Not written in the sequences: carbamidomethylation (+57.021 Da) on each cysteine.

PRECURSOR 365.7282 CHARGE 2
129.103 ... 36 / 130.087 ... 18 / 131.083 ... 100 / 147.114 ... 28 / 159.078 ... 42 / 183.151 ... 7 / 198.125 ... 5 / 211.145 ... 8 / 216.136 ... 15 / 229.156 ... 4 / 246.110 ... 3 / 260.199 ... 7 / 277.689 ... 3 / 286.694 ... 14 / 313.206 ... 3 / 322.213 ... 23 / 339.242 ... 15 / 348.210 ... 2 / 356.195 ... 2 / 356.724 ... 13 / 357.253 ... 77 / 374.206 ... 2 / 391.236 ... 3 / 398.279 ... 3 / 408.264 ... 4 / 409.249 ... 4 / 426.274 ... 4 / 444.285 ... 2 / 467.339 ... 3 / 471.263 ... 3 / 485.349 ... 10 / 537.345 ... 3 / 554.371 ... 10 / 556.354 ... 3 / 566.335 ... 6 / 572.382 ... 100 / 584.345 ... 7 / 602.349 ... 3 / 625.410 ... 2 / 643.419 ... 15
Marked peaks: 572.382 [y5], 131.083 [a2], 357.253 [y3], 159.078 [b2], 129.103 [y1-H2O], 147.114 [y1], 322.213 [y6(2+)], 130.087 [y1-NH3], 216.136 [int. SK], 339.242 [y3-H2O], 643.419 [y6], 286.694 [y5(2+)], 356.724 [precursor-H2O(2+)], 485.349 [y4], 554.371 [y5-H2O], 211.145 [int. PL], 183.151 [int. PL-CO], 584.345 [b6], 260.199 [y2], 566.335 [b6-H2O], 198.125 [int. SK-H2O], 426.274 [int. SKPL], 467.339 [y4-H2O], 471.263 [b5], 313.206 [y6-H2O(2+)], 246.110 [b3], 277.689 [y5-H2O(2+)], 625.410 [y6-H2O], 356.195 [b4-H2O], 374.206 [b4]
Putative peptide: SASKPLK
Match confidence: 99%
Lower-ranked matches: none in contention
Modifications: none; Molecular formula: C32H59N9O10; Monoisotopic mass: 729.4385 Da; Mass error: +4.6 ppm; Matched intensity: 95%; Backbone bonds with an ion: 6 of 6; Protein match: Adenosylhomocysteinase (AHCY, P23526); Residues: 40-46; Organism: Homo sapiens; Neutral mass: 729.442 Da; Order not shown by the fragments: none

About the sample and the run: The sample originates from Homo sapiens. Fragmentation method: HCD.